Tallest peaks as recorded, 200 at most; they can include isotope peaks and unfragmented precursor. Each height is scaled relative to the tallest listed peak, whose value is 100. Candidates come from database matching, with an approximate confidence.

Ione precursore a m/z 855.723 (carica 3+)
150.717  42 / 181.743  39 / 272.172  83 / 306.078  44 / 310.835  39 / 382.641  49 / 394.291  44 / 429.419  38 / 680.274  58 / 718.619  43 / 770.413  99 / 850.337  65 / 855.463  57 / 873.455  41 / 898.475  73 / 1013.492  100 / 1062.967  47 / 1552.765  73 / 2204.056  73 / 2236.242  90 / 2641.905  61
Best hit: QSRM(+15.99)DTDLETMDLDQGGEALAPR, tentative, 55%
Fragment matches: y2 = 272.172, y8 = 770.413, b7 = 850.337, y9 = 898.475

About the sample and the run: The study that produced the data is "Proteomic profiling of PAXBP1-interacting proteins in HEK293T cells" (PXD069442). Taxon: Homo sapiens. Proteolytic enzyme: trypsin. Mass spectrometer: Orbitrap Fusion. Fragmentation method: HCD.